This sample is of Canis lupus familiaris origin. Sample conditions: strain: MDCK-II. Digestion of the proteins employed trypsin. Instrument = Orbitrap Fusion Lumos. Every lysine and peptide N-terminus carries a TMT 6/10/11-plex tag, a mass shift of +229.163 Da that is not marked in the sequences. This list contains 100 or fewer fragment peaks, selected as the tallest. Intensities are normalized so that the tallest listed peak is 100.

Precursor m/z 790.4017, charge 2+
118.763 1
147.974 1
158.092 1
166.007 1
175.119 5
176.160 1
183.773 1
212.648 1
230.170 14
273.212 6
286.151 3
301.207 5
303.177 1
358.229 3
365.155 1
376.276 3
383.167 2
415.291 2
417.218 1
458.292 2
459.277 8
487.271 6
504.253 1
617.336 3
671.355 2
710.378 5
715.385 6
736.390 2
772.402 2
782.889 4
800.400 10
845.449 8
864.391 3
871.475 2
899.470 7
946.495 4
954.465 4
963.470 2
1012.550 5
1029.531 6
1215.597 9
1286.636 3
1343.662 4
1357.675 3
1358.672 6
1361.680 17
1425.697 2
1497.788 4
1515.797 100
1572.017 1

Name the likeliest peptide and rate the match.
  AGEM[+15.9949]TEVLSNQR - 99%

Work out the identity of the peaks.
230.170,whole tag
800.400,b6-CH4SO
1215.597,y11-CH4SO
845.449,y7
459.277,a3
899.470,b7-CH4SO
1029.531,y9-CH4SO
487.271,b3
273.212,a1
1012.550,b8-CH4SO
175.119,y1
301.207,b1
946.495,y8
617.336,y5
864.391,b6
358.229,b2
286.151,y2-NH3
671.355,b5-CH4SO
963.470,b7
158.092,y1-NH3
417.218,y3
303.177,y2
504.253,y4